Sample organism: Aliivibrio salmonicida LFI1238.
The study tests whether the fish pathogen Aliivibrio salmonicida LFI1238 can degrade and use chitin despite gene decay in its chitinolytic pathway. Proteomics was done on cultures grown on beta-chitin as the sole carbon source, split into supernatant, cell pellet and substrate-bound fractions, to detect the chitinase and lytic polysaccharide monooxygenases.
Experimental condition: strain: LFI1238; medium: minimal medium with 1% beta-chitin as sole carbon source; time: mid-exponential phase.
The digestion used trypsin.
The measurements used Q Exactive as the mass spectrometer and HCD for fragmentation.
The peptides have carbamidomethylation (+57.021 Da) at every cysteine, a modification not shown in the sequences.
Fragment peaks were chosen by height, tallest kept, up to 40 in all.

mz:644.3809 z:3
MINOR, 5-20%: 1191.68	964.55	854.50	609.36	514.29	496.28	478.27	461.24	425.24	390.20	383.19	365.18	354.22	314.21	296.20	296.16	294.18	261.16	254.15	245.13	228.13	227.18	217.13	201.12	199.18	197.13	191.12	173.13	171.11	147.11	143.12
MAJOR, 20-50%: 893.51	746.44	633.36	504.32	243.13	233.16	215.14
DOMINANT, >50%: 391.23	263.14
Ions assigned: 147.11 y1+, 294.18 y2+, 391.23 y3+, 504.32 y4+, 633.36 y5+, 746.44 y6+, 893.51 y7+, 964.55 y8+, 1191.68 y11+, 243.13 b2+, 514.29 b5+, 854.50 b9+, 296.16 b3-H2O+, 383.19 b4-H2O+, 496.28 b5-H2O+, 609.36 b6-H2O+, 215.14 a2+, 143.12 int(LG-CO), 171.11 int(LG), 173.13 int(SI-CO), 199.18 int(IL-CO), 201.12 int(SI), 217.13 int(PF-CO), 227.18 int(IL), 228.13 int(LGG), 233.16 int(FI-CO), 245.13 int(PF), 261.16 int(FI), 296.20 int(SIL-H2O), 314.21 int(SIL), 390.20 int(FIE), 461.24 int(AFIE)
Ranked matches:
  ELASILLGGLAFIELPFK [almost certain]
Formula: C94H151N19O24
Calculated mass: 1930.1179 Da
Matched intensity: 79%
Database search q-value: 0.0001
Neutral mass: 1930.121 Da